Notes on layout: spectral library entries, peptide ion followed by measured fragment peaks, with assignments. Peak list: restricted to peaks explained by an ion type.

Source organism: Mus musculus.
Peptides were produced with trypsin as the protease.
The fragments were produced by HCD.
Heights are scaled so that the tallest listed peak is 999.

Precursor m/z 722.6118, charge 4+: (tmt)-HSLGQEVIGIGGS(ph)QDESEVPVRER
101.072 205 imm(Q)
102.056 211 imm(E)
175.119 281 y(1)
186.088 140 internal GQ
230.171 246 whole tag
270.180 216 internal VIG
312.688 112 b(4)++
367.230 294 b(1)
376.718 422 b(5)++
378.232 104 y(6)++
436.252 96 b(2)-H2O
441.239 999 b(6)++
454.262 312 b(2)
486.268 98 y(8)++
490.772 125 b(7)++
550.790 211 y(9)++
567.348 319 b(3)
624.369 325 b(4)
639.358 372 y(5)-NH3
656.384 187 y(5)
724.431 92 a(5)
735.356 113 y(13)-H3PO4++
735.858 139 y(13)-H3PO4++ M+1
752.428 290 b(5)
755.358 93 y(20)+++
763.867 389 y(14)-H3PO4++
764.366 401 y(14)-H3PO4++ M+1
848.918 427 y(16)-H3PO4++
849.419 538 y(16)-H3PO4++ M+1
853.471 113 a(6)
881.470 373 b(6)
905.463 197 y(17)-H3PO4++
905.962 341 y(17)-H3PO4++ M+1
980.537 116 b(7)
Confidence: 0.98

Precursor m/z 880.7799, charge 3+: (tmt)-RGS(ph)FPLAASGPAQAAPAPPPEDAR
101.072 102 imm(Q)
141.103 183 internal PA-CO
155.082 108 internal GP
169.098 269 internal PA
175.120 167 y(1)
246.157 999 y(2)
297.156 210 internal PAQ
330.196 172 b(4)-H3PO4++
342.670 207 y(6)++
361.184 94 y(3)
391.196 193 y(7)++
470.784 86 b(7)-H3PO4++
484.254 121 b(6)++
512.316 230 b(3)-H3PO4
519.772 146 b(7)++
536.237 150 internal PPPED
578.329 141 b(10)-H3PO4++
587.280 165 y(5)
589.801 89 b(9)-H2O++
659.384 222 b(4)-H3PO4
662.377 103 b(12)-H3PO4++
662.875 105 b(12)-H3PO4++ M+1
684.332 248 y(6)
711.362 103 b(12)++
726.403 193 b(13)-H3PO4++
726.904 246 b(13)-H3PO4++ M+1
764.359 144 y(7)-NH3
775.391 107 b(13)++
775.893 141 b(13)++ M+1
781.386 494 y(7)
852.422 121 y(8)
949.476 935 y(9)
1020.513 201 y(10)
1091.552 179 y(11)
Confidence: 0.99

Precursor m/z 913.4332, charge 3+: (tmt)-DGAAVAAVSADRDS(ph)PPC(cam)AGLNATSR
112.088 114 imm(R-NH3)
175.119 378 y(1)
230.171 321 whole tag
345.199 321 b(1)
402.220 96 b(2)
445.261 146 a(3)
473.257 210 b(3)
516.299 97 a(4)
544.296 423 b(4)
615.369 102 a(5)
643.362 440 b(5)
657.355 178 b(12)++
714.399 368 b(6)
714.870 403 b(13)++
718.385 117 y(7)
749.381 724 b(14)-H3PO4++
749.881 957 b(14)-H3PO4++ M+1
785.438 365 b(7)
884.507 165 b(8)
1046.504 102 y(10)
1126.541 194 y(11)-NH3
1143.561 999 y(11)
1157.597 113 b(11)
1212.576 117 y(12)-H3PO4
Confidence: 0.99